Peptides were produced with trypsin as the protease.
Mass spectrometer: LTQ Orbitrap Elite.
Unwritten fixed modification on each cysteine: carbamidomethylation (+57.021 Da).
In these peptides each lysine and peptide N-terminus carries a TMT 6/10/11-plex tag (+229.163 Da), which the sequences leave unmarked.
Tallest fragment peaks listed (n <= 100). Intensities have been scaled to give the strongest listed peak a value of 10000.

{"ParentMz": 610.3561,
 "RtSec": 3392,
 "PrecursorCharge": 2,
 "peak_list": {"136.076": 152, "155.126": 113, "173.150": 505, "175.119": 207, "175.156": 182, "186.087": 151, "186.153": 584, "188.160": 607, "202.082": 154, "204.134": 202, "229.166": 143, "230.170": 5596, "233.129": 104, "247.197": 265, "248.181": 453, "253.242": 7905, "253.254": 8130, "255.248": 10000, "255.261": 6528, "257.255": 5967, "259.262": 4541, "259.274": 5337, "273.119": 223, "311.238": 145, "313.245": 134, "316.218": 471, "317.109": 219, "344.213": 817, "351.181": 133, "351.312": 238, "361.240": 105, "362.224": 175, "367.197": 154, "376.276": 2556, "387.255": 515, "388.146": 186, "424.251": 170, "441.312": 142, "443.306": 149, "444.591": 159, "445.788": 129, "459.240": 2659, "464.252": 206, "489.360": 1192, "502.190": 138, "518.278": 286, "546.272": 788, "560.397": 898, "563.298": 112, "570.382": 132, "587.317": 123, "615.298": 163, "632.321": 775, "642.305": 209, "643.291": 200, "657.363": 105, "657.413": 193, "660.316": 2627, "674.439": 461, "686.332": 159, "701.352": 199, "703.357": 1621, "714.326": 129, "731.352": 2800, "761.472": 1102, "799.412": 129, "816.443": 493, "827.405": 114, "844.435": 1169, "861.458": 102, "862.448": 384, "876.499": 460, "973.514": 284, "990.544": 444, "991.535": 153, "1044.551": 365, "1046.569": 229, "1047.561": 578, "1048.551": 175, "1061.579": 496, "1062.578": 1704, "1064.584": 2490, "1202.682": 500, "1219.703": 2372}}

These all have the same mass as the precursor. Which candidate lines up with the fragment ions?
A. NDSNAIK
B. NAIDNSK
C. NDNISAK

Answer: A
Series b and y, matched ions: 12 for A, 4 for B and 6 for C.

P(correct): 99%
Identified fragments:
intact tag: 230.170
int(SNA): 273.119
a1: 316.218
int(DSN): 317.109
b1: 344.213
y1: 376.276
int(DSNA): 388.146
b2: 459.240
y2: 489.360
a3: 518.278
b3: 546.272
y3: 560.397
a4: 632.321
b4-H2O: 642.305
b4-NH3: 643.291
y4-NH3: 657.413
b4: 660.316
y4: 674.439
a5: 703.357
b5-NH3: 714.326
b5: 731.352
y5: 761.472
a6: 816.443
b6-NH3: 827.405
b6: 844.435
y6: 876.499
p: 1219.703